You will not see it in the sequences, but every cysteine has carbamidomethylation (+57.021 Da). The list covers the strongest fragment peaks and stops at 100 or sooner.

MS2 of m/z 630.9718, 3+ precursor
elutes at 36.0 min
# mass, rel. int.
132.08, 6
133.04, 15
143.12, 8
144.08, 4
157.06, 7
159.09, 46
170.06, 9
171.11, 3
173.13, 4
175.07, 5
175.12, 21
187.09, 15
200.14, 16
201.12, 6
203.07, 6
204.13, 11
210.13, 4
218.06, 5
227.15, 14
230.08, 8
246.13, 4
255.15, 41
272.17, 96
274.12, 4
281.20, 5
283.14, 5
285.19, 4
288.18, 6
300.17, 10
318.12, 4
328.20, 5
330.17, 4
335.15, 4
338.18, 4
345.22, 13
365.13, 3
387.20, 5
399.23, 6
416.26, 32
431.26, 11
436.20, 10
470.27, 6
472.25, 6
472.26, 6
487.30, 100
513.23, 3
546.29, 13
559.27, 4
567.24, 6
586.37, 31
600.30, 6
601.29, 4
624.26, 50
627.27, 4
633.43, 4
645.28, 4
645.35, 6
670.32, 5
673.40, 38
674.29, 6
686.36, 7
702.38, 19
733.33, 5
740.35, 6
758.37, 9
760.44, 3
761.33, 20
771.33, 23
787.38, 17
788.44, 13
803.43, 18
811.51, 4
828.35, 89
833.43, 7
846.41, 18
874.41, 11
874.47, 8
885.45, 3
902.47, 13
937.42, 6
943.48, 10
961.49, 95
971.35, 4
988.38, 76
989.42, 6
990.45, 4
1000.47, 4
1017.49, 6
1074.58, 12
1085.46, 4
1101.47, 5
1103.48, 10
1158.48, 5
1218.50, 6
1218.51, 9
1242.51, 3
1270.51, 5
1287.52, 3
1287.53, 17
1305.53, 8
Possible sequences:
1. SDLRECLDNDSVAAGIR: high
Mods: only the fixed ones; Elemental formula: C75H127N25O30S; Theoretical neutral mass: 1889.8901 Da; Error: +1.8 ppm; Share of listed intensity explained: 31%; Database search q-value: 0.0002; Protein match: Helicase ATP-binding domain-containing protein (LOC112282469, A0A2K1KLE9)
Peak labels:
  133.04 immonium C(cam)
  175.07 a2
  175.12 y1
  203.07 b2
  328.20 y3-NH3
  345.22 y3
  399.23 y4-NH3
  416.26 y4
  470.27 y5-NH3
  472.25 b4
  487.30 y5
  559.27 int(LREC)
  586.37 y6
  601.29 b5
  673.40 y7
  733.33 a6
  761.33 b6
  846.41 a7
  874.41 b7
  885.45 y9-NH3
  902.47 y9
  1000.47 y10-NH3
  1017.49 y10
  1085.46 b9-H2O
  1103.48 b9
  1218.51 b10
  1287.53 b11-H2O
  1305.53 b11
Likely also present: WISATGVDNIGK/2 at m/z 630.83, with y2 204.13, b2 300.17, y4 431.26, y5 546.29, y6 645.35, y7 702.38, y8 803.43, y9 874.47, y10 961.49, y11 1074.58

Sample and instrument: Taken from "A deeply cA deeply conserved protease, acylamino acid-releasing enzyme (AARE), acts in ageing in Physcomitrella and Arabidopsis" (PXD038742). Conditions of this sample: organism: Physcomitrella patens. Digestion of the proteins employed trypsin. The experiment used Q Exactive as its mass spectrometer.